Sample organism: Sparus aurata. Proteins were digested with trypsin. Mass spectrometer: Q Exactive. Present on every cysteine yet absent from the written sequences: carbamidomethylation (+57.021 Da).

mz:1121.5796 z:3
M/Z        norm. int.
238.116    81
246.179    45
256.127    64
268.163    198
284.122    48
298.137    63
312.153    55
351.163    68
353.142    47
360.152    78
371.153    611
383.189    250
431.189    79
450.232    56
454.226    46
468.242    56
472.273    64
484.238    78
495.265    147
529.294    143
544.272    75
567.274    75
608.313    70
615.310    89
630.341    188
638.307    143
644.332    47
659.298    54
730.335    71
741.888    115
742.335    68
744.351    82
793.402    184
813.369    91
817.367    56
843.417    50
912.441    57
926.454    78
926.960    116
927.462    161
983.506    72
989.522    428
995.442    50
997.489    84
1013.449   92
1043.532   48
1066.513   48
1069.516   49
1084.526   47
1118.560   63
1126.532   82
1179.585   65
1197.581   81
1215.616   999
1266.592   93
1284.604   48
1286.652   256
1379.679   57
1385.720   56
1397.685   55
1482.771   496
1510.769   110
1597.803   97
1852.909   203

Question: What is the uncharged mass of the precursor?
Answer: 3361.717 Da, which is the difference m/z − 1.00728 multiplied by 3.

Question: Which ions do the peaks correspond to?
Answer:
mz,ion
246.179,y2 +VK
472.273,y4 +PE
529.294,y5 +G
630.341,y6 +T
793.402,y7 +Y
989.522,y9 +PV
495.265,y9(2+)
1118.560,y10 +E
1215.616,y11 +P
608.313,y11(2+)
1286.652,y12 +A
1385.720,y13 +V
1482.771,y14 +P
741.888,y14(2+)
1597.803,y15 +D
1852.909,y18 +PSA
926.960,y18(2+)
983.506,y19(2+) +L
298.137,b3 +EAP
468.242,b5 +AV
1013.449,b10
1126.532,b11 +L
1284.604,b13 +AS
1397.685,b14 +I
1510.769,b15 +L
351.163,b4-18
450.232,b5-18
995.442,b10-18
1266.592,b13-18
1379.679,b14-18
238.116,internal-PSA-18
256.127,internal-PSA
268.163,internal-PAV
284.122,internal-ADP
312.153,internal-VDP
360.152,internal-DPF
371.153,internal-PSAD
383.189,internal-PAVD
431.189,internal-PFDA
544.272,internal-PFDAL
567.274,internal-PSADPV
615.310,internal-PFDALA
927.462,y18(2+) 13C

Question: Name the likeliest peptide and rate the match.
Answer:
#1 EAPAVDPFDALASILPSADPVAPEPVYTGPEVK: strong, 90%

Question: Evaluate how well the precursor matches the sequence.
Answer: The m/z should be 1121.5729 in theory, so the error is +5.9 ppm.

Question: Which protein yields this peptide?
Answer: Calpastatin (cast, A0A671UB59), residues 217 to 249.

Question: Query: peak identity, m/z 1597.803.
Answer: At m/z 1597.803: y15, corresponding to the last 15 residues (DPVAPEPVYTGPEVK), charge 1+.

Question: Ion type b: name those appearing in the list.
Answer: b3, b5, b10, b11, b13, b14 and b15.